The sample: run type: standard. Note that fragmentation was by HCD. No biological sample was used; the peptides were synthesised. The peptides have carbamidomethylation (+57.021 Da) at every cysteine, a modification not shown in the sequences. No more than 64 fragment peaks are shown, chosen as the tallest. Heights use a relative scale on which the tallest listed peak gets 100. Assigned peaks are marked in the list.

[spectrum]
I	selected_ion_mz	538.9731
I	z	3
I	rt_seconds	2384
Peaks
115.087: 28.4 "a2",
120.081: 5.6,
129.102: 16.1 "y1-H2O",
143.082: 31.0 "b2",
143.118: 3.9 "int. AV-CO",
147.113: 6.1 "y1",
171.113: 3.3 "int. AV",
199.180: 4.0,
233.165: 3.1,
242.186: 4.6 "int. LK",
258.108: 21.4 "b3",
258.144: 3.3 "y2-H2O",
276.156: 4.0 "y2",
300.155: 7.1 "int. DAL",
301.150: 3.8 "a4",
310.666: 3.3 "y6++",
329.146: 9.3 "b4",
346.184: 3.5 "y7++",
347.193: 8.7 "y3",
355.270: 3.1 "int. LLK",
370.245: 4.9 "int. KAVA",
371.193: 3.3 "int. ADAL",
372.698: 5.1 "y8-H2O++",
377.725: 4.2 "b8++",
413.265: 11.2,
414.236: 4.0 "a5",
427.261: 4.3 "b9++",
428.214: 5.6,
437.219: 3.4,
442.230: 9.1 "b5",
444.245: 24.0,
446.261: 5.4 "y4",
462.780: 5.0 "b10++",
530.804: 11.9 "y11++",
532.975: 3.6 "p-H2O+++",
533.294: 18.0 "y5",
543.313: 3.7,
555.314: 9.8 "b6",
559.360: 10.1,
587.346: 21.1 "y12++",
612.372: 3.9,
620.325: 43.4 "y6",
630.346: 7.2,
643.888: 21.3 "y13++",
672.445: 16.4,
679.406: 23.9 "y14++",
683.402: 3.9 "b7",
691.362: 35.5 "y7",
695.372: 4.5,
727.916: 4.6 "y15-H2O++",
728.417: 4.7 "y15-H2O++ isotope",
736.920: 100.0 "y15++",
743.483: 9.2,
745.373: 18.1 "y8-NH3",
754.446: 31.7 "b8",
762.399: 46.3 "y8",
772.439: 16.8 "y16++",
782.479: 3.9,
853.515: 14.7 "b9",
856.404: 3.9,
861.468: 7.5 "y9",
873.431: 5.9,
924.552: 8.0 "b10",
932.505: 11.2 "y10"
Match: AADALLKAVAASSVAEK
Chance of being right: 0.99
Modified residues: none | Precursor error: -0.8 ppm | Backbone bonds with an ion: 16 of 16 | Order not fixed by the main ion series: none